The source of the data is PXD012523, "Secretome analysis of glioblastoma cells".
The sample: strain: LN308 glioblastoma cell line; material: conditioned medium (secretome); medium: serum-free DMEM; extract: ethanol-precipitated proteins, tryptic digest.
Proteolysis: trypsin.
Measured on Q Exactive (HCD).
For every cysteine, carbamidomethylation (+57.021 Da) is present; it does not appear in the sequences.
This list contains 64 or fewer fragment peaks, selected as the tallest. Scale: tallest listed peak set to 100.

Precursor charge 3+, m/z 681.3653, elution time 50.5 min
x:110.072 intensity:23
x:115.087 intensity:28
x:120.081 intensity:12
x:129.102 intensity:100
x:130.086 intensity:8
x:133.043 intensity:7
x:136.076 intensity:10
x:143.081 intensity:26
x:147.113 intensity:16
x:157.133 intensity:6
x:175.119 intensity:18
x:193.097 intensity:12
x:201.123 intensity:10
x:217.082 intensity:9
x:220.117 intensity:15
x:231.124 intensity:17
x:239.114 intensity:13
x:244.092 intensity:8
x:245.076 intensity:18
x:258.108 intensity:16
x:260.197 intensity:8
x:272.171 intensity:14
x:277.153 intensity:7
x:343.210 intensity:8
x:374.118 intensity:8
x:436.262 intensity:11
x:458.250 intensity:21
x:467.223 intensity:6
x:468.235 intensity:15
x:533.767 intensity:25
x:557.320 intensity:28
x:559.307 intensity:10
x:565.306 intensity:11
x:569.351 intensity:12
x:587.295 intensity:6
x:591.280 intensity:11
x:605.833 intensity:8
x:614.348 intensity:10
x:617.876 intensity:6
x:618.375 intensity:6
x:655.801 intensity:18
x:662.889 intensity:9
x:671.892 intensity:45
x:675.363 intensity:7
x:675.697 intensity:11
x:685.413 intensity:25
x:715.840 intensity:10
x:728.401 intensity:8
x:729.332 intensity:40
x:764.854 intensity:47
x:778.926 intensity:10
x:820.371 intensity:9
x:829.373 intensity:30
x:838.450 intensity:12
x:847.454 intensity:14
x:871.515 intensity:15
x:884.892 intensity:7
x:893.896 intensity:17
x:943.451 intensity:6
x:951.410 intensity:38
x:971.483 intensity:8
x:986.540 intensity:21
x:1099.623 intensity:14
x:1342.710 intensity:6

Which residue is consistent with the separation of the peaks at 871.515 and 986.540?
Subtraction gives 115.025, which matches the residue mass of aspartate (D) (115.027).

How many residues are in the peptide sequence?
The peptide is 17 residues long.

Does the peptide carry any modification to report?
Yes, namely deamidation on N7.

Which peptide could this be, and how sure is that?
{"GYKHTLN[+0.9840]QIDSVKVWPR": "probable, 95%"}

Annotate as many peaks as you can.
y1 +R (175.119), y2 +P (272.171), y3 +W (458.250), y4 +V (557.320), y5 +K (685.413), y5++ (343.210), y7 +SV (871.515), y7++ (436.262), y8 +D (986.540), y9 +I (1099.623), y10++ +Q (614.348), y11 +N[+0.9840] (1342.710), y12++ +L (728.401), y13++ +T (778.926), y14++ +H (847.454), y14+++ (565.306), b5 (587.295), y10-NH3++ (605.833), y14-H2O++ (838.450), b4-H2O (468.235), a2 (193.097), precursor-H2O+++ (675.363), int HTLN[+0.9840] (467.223), Imm-H (110.072), Imm-Y (136.076), precursor-H2O+++ isotope (675.697)